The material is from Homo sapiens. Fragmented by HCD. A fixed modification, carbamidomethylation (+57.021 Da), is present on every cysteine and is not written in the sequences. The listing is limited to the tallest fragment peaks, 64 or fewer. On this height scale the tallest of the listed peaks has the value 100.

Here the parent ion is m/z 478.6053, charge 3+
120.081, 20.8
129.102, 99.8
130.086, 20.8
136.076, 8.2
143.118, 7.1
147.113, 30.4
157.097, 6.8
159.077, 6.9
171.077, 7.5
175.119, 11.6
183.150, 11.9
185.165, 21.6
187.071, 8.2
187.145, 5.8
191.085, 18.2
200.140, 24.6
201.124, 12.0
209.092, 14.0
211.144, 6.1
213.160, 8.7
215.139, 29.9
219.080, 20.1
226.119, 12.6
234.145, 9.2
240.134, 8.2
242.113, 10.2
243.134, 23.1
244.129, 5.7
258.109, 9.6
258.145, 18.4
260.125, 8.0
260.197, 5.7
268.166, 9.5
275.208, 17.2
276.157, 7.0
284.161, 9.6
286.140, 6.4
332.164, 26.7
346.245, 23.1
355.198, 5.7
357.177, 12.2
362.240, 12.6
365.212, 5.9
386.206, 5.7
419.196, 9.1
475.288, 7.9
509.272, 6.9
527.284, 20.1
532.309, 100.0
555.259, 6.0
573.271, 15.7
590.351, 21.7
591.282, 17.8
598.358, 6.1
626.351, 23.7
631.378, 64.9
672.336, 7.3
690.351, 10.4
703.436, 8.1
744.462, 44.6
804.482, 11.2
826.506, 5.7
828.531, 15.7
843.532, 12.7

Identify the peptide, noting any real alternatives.
M[Oxidation]ALSTAVLVGEAKK - almost certain, 99%

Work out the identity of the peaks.
129.102 -> y1-H2O, 130.086 -> y1-NH3, 147.113 -> y1, 157.097 -> internal-VG, 159.077 -> internal-GE-CO, 185.165 -> internal-VL-CO, 187.071 -> internal-GE, 191.085 -> a2, 200.140 -> internal-AK, 201.124 -> internal-LS, 213.160 -> internal-VL, 219.080 -> b2, 242.113 -> internal-STA-H2O, 258.109 -> internal-GEA, 258.145 -> y5-NH3²⁺, 260.125 -> internal-STA, 268.166 -> b3-CH4SO, 275.208 -> y2, 286.140 -> internal-VGE, 332.164 -> b3, 346.245 -> y3, 355.198 -> b4-CH4SO, 357.177 -> internal-VGEA, 386.206 -> internal-GEAK, 419.196 -> b4, 475.288 -> y4, 527.284 -> b6-CH4SO, 532.309 -> y5, 573.271 -> b6-H2O, 591.282 -> b6, 626.351 -> b7-CH4SO, 631.378 -> y6, 672.336 -> b7-H2O, 690.351 -> b7, 744.462 -> y7, 826.506 -> y8-NH3, 843.532 -> y8